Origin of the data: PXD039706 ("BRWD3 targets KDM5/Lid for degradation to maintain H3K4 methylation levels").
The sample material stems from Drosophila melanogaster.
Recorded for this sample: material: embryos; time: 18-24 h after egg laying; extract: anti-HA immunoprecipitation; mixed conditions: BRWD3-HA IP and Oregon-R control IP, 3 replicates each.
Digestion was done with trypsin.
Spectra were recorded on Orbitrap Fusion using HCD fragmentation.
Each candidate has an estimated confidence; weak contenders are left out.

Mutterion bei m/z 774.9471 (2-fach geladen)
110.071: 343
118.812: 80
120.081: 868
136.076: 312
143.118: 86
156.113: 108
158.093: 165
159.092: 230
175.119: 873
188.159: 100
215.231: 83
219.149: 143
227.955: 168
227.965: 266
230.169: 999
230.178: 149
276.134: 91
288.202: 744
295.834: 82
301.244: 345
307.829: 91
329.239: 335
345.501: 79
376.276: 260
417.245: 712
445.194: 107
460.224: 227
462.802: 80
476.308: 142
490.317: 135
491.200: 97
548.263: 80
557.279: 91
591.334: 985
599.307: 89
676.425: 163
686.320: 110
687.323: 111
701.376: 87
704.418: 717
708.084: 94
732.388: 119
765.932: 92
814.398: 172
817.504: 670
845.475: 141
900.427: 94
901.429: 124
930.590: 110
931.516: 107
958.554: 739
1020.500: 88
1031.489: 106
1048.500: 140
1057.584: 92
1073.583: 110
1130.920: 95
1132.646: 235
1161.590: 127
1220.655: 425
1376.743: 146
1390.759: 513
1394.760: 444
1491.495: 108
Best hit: (+229.16)-VFDLIISDEIR - very strong
Modified residues: a TMT 6/10/11-plex tag on the N-terminus; Theoretical neutral mass: 1547.8762 Da; Precursor mass error: +2.2 ppm; Explained intensity: 61%; Backbone bonds with an ion: 9 of 10; Species: Drosophila melanogaster; Order not fixed by the main ion series: S7-D8
Labelled peaks:
110.071: 343 = ?
118.812: 80 = ?
120.081: 868 = F immonium
136.076: 312 = ?
143.118: 86 = ?
156.113: 108 = ?
158.093: 165 = y1-NH3
159.092: 230 = ?
175.119: 873 = y1
188.159: 100 = ?
215.231: 83 = ?
219.149: 143 = ?
227.955: 168 = ?
227.965: 266 = ?
230.169: 999 = whole tag
230.178: 149 = ?
276.134: 91 = ?
288.202: 744 = y2
295.834: 82 = ?
301.244: 345 = a1
307.829: 91 = ?
329.239: 335 = b1
345.501: 79 = ?
376.276: 260 = ?
417.245: 712 = y3
445.194: 107 = int. ISDE
460.224: 227 = ?
462.802: 80 = ?
476.308: 142 = b2
490.317: 135 = ?
491.200: 97 = ?
548.263: 80 = ?
557.279: 91 = ?
591.334: 985 = b3
599.307: 89 = ?
676.425: 163 = a4
686.320: 110 = ?
687.323: 111 = ?
701.376: 87 = ?
704.418: 717 = b4
708.084: 94 = ?
732.388: 119 = y6
765.932: 92 = p-H2O 2+
814.398: 172 = ?
817.504: 670 = b5
845.475: 141 = y7
900.427: 94 = ?
901.429: 124 = ?
930.590: 110 = b6
931.516: 107 = ?
958.554: 739 = y8
1020.500: 88 = ?
1031.489: 106 = ?
1048.500: 140 = ?
1057.584: 92 = ?
1073.583: 110 = y9
1130.920: 95 = ?
1132.646: 235 = b8
1161.590: 127 = ?
1220.655: 425 = y10
1376.743: 146 = ?
1390.759: 513 = ?
1394.760: 444 = ?
1491.495: 108 = ?